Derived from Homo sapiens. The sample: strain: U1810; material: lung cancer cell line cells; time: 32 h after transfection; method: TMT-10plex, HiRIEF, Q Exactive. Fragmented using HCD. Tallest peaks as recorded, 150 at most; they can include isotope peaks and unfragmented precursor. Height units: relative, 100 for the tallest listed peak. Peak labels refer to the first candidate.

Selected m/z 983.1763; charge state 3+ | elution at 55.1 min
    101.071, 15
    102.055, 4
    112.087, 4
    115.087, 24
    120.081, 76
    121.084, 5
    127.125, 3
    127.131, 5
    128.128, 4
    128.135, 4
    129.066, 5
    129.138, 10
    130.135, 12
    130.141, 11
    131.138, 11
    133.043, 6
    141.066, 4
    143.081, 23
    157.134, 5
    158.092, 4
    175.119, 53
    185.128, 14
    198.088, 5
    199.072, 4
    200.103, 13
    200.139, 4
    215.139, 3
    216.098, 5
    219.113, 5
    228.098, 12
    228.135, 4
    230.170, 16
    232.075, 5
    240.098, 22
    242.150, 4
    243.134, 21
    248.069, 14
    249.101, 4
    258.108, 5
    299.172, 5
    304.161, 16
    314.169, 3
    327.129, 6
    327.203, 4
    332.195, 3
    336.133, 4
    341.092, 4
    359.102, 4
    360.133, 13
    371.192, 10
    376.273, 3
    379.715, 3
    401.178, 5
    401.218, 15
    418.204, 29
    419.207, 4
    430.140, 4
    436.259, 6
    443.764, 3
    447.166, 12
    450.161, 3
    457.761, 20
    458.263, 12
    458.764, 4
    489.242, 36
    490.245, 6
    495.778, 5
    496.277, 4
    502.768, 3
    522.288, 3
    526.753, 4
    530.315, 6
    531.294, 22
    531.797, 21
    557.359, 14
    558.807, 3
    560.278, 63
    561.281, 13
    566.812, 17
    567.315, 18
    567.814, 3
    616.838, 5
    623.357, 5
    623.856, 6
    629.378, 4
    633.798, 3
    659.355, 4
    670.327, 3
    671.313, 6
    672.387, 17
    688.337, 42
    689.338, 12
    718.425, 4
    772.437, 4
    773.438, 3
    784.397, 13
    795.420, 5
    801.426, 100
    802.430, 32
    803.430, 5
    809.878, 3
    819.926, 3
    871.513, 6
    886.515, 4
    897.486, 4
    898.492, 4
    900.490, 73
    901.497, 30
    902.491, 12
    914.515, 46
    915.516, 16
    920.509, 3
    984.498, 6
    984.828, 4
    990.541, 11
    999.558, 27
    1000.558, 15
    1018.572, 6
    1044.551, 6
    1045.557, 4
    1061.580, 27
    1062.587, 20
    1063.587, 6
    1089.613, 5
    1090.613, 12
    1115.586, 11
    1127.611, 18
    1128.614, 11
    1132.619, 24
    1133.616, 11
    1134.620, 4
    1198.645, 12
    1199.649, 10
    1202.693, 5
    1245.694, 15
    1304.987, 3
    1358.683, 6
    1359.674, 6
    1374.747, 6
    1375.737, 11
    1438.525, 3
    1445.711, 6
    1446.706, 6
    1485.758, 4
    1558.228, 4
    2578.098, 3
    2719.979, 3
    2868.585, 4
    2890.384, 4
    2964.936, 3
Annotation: 175.119 y1+, 304.161 y2+, 418.204 y3+, 489.242 y4+, 560.278 y5+, 688.337 y6+, 401.218 y7++, 900.490 y8+, 999.558 y9+, 1127.611 y10+, 1198.645 y11+, 1358.683 y12+, 1445.711 y13+, 801.426 b7+, 1061.580 b9+, 531.294 b9++, 1132.619 b10+, 566.812 b10++, 1245.694 b11+, 623.357 b11++, 1374.747 b12+, 795.420 b14++, 158.092 y1-NH3+, 401.178 y3-NH3+, 670.327 y6-H2O+, 671.313 y6-NH3+, 784.397 b7-NH3+, 897.486 b8-NH3+, 1044.551 b9-NH3+, 522.288 b9-H2O++, 1115.586 b10-NH3+, 1485.758 b13-NH3+, 115.087 int AA-CO, 143.081 int AA, 157.134 int AL-CO, 185.128 int AL, 198.088 int QS-H2O, 200.103 int AQ, 200.139 int QV-CO, 215.139 int EL-CO, 216.098 int QS, 219.113 int FA, 228.135 int QV, 232.075 int C[Carbamidomethyl]A, 240.098 int EQ-H2O, 242.150 int LQ, 243.134 int EL, 248.069 int SC[Carbamidomethyl], 258.108 int EQ, 299.172 int AQV, 314.169 int ALE, 327.203 int QVV, 332.195 int LFA, 360.133 int C[Carbamidomethyl]AQ, 371.192 int LEQ, 447.166 int QSC[Carbamidomethyl]A, 101.071 imm(Q), 102.055 imm(E), 112.087 imm(R-NH3), 120.081 imm(F), 133.043 imm(C(cam)), 121.084 imm(F) isotope, 419.207 y3+ isotope, 490.245 y4+ isotope, 531.797 b9++ isotope, 561.281 y5+ isotope, 567.315 b10++ isotope, 567.814 b10++ 2nd isotope, 623.856 b11++ isotope, 689.338 y6+ isotope, 802.430 b7+ isotope, 803.430 b7+ 2nd isotope, 898.492 b8-NH3+ isotope, 901.497 y8+ isotope, 1000.558 y9+ isotope, 1045.557 b9-NH3+ isotope, 1062.587 b9+ isotope, 1063.587 b9+ 2nd isotope, 1128.614 y10+ isotope, 1133.616 b10+ isotope, 1134.620 b10+ 2nd isotope, 1199.649 y11+ isotope, 1359.674 y12+ isotope, 1446.706 y13+ isotope
Candidates:
* [Carbamyl]-TKVGKDELFALEQSC[Carbamidomethyl]AQVVLQAANER (85%)
Theoretical neutral mass: 2946.4869 Da
Protein match: Fascin (FSCN1, Q16658)
Organism: Homo sapiens
Neutral mass: 2946.507 Da